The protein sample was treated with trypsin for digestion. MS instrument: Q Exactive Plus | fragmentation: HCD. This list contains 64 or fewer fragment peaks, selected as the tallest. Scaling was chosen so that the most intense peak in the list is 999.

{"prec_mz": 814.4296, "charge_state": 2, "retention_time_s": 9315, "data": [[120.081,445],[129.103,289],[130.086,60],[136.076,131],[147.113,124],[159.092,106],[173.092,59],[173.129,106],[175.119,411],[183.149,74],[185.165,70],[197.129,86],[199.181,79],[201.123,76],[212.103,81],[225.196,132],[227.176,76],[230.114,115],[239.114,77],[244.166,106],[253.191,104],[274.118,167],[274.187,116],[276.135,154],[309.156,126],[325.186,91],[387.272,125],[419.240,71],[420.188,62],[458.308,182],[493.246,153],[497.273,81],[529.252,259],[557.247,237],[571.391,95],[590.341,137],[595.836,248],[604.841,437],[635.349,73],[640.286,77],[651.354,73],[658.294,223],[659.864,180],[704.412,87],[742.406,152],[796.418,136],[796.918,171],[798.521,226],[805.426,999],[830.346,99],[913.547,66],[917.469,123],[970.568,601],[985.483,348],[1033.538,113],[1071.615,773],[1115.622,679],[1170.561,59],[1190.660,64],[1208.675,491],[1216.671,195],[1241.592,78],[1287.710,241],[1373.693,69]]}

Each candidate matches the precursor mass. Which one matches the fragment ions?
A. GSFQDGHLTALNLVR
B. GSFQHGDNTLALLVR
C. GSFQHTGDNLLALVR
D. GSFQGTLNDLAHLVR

C
Counting the matched b and y ions gives 8 for A, 11 for B, 18 for C and 8 for D.

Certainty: confident
Fragment matches:
p-18(2+)	805.426
y10	1071.615
y9	970.568
y11	1208.675
Imm-F	120.081
y11(2+)	604.841
y1	175.119
a5	529.252
y11-18(2+)	595.836
b5	557.247
y7	798.521
b6	658.294
y4	458.308
y12-18(2+)	659.864
b3-18	274.118
int. FQ	276.135
y13(2+)	742.406
y3	387.272
y2	274.187
b8	830.346
y5	571.391
int. LL-28	199.181
b12	1241.592
b6-18	640.286
int. HT	239.114
int. LL	227.176
y8	913.547
y11-18	1190.660
b4	420.188
b11	1170.561